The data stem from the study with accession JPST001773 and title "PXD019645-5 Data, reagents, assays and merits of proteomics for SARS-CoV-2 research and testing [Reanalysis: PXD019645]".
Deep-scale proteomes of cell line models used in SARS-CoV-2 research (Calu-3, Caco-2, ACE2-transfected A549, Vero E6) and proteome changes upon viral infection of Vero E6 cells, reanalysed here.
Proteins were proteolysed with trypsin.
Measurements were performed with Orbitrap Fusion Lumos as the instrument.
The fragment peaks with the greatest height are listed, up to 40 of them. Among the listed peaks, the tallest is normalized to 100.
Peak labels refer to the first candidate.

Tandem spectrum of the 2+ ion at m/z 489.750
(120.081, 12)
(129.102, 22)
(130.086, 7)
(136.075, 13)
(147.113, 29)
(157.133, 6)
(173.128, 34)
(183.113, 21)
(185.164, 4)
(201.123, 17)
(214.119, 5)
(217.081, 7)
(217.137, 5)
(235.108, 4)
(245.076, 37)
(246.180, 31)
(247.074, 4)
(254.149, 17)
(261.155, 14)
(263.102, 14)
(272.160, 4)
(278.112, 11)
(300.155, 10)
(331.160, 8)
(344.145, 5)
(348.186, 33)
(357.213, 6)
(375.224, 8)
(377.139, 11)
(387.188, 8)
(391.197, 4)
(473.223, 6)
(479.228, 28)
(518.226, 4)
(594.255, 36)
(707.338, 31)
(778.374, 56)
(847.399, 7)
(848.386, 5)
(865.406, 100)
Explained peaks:
m/z 129.10: y1-H2O+
m/z 130.09: y1-NH3+
m/z 147.11: y1+
m/z 173.13: a2+
m/z 183.11: b2-H2O+
m/z 201.12: b2+
m/z 247.07: internal DM
m/z 254.15: b3-H2O+
m/z 261.16: y2+
m/z 272.16: b3+
m/z 300.16: internal ALD
m/z 331.16: y3-NH3+
m/z 348.19: y3+
m/z 387.19: internal SALD
m/z 479.23: y4+
m/z 594.26: y5+
m/z 707.34: y6+
m/z 778.37: y7+
m/z 847.40: y8-H2O+
m/z 848.39: y8-NH3+
m/z 865.41: y8+
Proposed sequence: ISALDMSNK (prob. 99%)
Modifications: none
Matched intensity: 72%
Bonds covered: 8 of 8
Neutral mass: 977.485 Da
Residues the ladder does not order: none